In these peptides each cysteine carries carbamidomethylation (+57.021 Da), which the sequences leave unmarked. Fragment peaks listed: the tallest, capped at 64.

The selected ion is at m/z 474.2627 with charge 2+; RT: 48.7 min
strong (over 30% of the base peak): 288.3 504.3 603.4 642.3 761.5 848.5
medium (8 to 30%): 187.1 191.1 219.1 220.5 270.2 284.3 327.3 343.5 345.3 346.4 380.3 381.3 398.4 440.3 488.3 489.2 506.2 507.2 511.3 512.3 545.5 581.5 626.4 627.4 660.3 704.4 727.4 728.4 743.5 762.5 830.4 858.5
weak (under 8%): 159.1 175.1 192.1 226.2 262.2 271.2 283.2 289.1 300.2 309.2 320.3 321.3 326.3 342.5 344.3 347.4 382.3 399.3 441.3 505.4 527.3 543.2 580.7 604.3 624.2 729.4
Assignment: VSGTVTDIR
Reliability: 99%
Mods: none | Formula: C39H70N12O15 | Monoisotopic mass: 946.5084 Da | Precursor mass error: +2.6 ppm | Cleavages seen: 7 of 8 | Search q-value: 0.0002
Fragment matches:
mz,ion
761.5,y7
288.3,y2
504.3,y4
603.4,y5
642.3,b7-H2O
848.5,y8
660.3,b7
327.3,b4-H2O
270.2,y2-H2O
187.1,b2
830.4,y8-H2O
345.3,b4
381.3,y7++
704.4,y6
743.5,y7-H2O
762.5,y7 isotope
175.1,y1
159.1,a2
505.4,y4 isotope
226.2,b3-H2O
604.3,y5 isotope
527.3,b6-H2O

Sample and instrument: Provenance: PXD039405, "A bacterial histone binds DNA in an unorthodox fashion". The digestion used trypsin. Ions fragmented via CID. MS2 resolution: low (0.5 m/z tolerance).